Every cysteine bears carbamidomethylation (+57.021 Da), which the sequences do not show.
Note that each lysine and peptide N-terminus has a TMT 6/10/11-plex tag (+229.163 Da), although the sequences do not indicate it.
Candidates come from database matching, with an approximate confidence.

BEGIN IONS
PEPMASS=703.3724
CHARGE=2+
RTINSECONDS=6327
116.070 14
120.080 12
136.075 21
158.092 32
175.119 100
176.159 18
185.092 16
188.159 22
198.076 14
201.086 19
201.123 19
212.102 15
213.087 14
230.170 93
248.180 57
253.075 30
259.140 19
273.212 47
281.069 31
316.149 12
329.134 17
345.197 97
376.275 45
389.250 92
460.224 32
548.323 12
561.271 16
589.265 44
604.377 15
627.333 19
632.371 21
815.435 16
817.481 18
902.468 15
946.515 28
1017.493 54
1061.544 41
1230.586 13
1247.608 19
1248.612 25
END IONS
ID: N[+0.9840]DELLSDLTR
Confidence: 99%
PTMs: deamidation on N1 | Formula: C56[13C]4H101N14[15N]O23 | Precursor error: +0.2 ppm | Intensity explained: 58% | Bonds covered: 7 of 9 | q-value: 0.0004 | Source protein: Pleckstrin homology-like domain family B member 2 (PHLDB2, Q86SQ0) | Species: Homo sapiens | Neutral mass: 1404.730 Da | Order not fixed by the main ion series: L8-T9
Fragment assignments: y1-NH3+ 158.092; y1+ 175.119; int LS 201.123; cleaved tag 230.170; y2-NH3+ 259.140; int LSD 316.149; b1+ 345.197; y3+ 389.250; b2+ 460.224; a3+ 561.271; b3+ 589.265; b5+ 815.435; y7+ 817.481; b6+ 902.468; y8+ 946.515; b7+ 1017.493; y9+ 1061.544

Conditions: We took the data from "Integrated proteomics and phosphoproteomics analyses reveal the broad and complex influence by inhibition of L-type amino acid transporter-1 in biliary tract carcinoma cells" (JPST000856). The sample comes from Homo sapiens. Recorded for this sample: strain: KKU-213; material: biliary tract cancer cells; extract: whole proteome. Proteolysis was carried out with trypsin. The instrument used was Q Exactive.